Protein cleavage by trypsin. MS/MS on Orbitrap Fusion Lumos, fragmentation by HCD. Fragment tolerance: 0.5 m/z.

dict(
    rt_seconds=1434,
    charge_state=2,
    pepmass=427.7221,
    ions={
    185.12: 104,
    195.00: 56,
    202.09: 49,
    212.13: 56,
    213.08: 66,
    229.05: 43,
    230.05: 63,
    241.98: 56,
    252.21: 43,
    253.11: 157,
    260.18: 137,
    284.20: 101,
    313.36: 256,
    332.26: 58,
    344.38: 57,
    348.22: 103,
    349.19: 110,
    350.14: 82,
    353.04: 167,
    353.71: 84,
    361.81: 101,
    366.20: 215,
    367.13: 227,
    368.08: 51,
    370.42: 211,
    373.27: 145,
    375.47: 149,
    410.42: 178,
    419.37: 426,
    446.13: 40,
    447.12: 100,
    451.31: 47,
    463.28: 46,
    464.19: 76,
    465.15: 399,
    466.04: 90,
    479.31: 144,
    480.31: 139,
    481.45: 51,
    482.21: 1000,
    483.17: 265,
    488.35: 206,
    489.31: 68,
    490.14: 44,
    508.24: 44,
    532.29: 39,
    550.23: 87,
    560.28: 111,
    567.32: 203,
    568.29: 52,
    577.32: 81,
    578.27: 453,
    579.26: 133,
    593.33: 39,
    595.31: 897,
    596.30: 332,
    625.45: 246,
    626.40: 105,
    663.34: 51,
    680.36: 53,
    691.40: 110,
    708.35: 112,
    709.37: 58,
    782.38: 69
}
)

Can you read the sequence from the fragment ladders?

Neutral precursor mass: 853.430 Da, from m/z 427.7221 at charge 2+.

Beginning at water plus a proton (19.018), read the y ions from the C-terminus:
y2 260.18: +241.16 = a gap consistent with K/Q + L/I
y3 373.27: +113.09 = L/I
y4 488.35: +115.08 = D
y5 625.45: +137.10 = H
Whole peptide (MH+) minus the last y ion: 228.99 = a gap consistent with D + N, or K/Q + T

Reading from the N-terminal end, the b series starts at a proton (1.007):
b2 230.05: +229.04 = a gap consistent with D + N, or K/Q + T
b3 367.13: +137.08 = H
b4 482.21: +115.08 = D
b5 595.31: +113.10 = L/I
b6 708.35: +113.04 = L/I
Last b ion to whole peptide (MH+, less water): 128.08 = K/Q

These steps get as far as [229.04]HDLL(K/Q), leaving the gaps open. I and L are not distinguished.

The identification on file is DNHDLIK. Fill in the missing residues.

The gap of 229.04 is DN, calculated 229.070.
The whole peptide comes to 853.429 Da, against 853.430 measured.

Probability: 0.99
Fragment annotation:
260.18 → y2
373.27 → y3
488.35 → y4
625.45 → y5
313.36 → y5 2+
370.42 → y6 2+
230.05 → b2
367.13 → b3
482.21 → b4
595.31 → b5
708.35 → b6
212.13 → b2-H2O
213.08 → b2-NH3
349.19 → b3-H2O
464.19 → b4-H2O
465.15 → b4-NH3
577.32 → b5-H2O
578.27 → b5-NH3
691.40 → b6-NH3
202.09 → a2
567.32 → a5
680.36 → a6
368.08 → b3 M+1
466.04 → b4-NH3 M+1
483.17 → b4 M+1
489.31 → y4 M+1
579.26 → b5-NH3 M+1
596.30 → b5 M+1
626.40 → y5 M+1
709.37 → b6 M+1